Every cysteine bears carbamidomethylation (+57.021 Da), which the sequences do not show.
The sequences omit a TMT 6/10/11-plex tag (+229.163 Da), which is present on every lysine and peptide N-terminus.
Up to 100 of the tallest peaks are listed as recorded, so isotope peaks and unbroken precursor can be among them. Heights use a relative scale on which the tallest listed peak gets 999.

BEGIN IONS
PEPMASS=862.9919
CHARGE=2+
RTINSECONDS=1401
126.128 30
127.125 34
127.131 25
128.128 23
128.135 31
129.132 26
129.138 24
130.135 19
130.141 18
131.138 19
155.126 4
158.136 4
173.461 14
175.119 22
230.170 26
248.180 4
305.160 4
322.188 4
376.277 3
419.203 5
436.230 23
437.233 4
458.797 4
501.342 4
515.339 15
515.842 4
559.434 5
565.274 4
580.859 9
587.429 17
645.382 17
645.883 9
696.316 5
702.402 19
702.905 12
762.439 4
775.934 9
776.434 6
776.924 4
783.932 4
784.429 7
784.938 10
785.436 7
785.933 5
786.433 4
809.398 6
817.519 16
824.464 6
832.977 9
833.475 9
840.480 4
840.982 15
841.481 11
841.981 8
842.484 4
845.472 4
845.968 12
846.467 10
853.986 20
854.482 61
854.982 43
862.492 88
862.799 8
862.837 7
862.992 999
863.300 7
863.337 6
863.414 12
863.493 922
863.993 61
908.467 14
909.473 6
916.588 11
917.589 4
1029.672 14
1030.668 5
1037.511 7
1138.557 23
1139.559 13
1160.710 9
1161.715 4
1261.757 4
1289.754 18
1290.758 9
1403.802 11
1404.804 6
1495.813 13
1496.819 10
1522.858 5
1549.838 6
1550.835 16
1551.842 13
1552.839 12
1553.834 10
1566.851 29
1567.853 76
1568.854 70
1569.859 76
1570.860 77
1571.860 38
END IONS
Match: KTEVLMENFR - 99%
Mods: only the fixed ones; Calculated mass: 1723.9697 Da; Explained intensity: 50%; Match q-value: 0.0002; From protein: RuvB-like 1 (RUVBL1, Q9Y265); Position in protein: 108-117; Species: Homo sapiens; Precursor neutral mass: 1723.969 Da
Annotated peaks:
* 175.12 = y1
* 322.19 = y2
* 436.23 = y3
* 565.27 = y4
* 696.32 = y5
* 809.40 = y6
* 908.47 = y7
* 1037.51 = y8
* 1138.56 = y9
* 587.43 = b1
* 817.52 = b3
* 916.59 = b4
* 1029.67 = b5
* 515.34 = b5^2
* 1160.71 = b6
* 580.86 = b6^2
* 1289.75 = b7
* 645.38 = b7^2
* 1403.80 = b8
* 702.40 = b8^2
* 775.93 = b9^2
* 305.16 = y2-NH3
* 419.20 = y3-NH3
* 559.43 = a1
* 1261.76 = a7
* 853.99 = parent-H2O^2
* 854.48 = parent-NH3^2
* 862.99 = parent^2
* 230.17 = whole tag
* 126.13 = tag reporter
* 127.13 = tag reporter
* 127.13 = tag reporter
* 128.13 = tag reporter
* 128.14 = tag reporter
* 129.13 = tag reporter
* 129.14 = tag reporter
* 130.14 = tag reporter
* 130.14 = tag reporter
* 131.14 = tag reporter
* 437.23 = y3+i
* 515.84 = b5^2+i
* 645.88 = b7^2+i
* 702.91 = b8^2+i
* 776.43 = b9^2+i
* 854.98 = parent-NH3^2+i
* 909.47 = y7+i
* 917.59 = b4+i
* 1030.67 = b5+i
* 1139.56 = y9+i
* 1161.72 = b6+i
* 1290.76 = b7+i
* 1404.80 = b8+i

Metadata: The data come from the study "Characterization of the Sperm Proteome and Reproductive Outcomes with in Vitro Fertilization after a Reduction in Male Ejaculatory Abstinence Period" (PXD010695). Organism: Homo sapiens. Sperm proteins digested with trypsin; label-free LC-MS/MS proteomics and analysis of lysine modifications (trimethyl, butyryl, propionyl, malonyl). Digest: trypsin. Peptides were fragmented with HCD and the spectra were recorded on Orbitrap Fusion.